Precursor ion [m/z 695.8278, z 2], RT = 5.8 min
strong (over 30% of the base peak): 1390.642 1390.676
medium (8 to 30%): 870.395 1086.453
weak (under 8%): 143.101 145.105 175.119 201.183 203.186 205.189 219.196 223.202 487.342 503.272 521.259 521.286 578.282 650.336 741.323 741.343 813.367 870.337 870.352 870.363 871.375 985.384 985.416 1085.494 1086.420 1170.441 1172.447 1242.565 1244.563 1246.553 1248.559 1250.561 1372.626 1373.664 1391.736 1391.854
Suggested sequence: (itraq8)-TDEYGNTMR
Assignment confidence: probable
Chemical formula: C50[13C]7H91N16[15N]O21S
Share of listed intensity explained: 32%
Bond coverage: 7 of 8
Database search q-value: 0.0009
From protein: Dehydrin (Ahy_A05g023052, A0A445D2R2)
Protein positions: 13-21
Organism: Arachis hypogaea
Measured neutral mass: 1389.641 Da
Peaks accounted for:
175.12 → y1
521.26 → y4
578.28 → y5
741.34 → y6
870.36 → y7
985.42 → y8
521.29 → b2
650.34 → b3
1085.49 → b7
503.27 → b2-18
1390.68 → precursor

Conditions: The analysed material came from Arachis hypogaea. Sample conditions: run type: fraction series; material: shell; extract: high-pH reversed-phase peptide fraction; itraq channels: mixed treatment conditions. Cleavage enzyme: trypsin. Note that the instrument was TripleTOF 5600.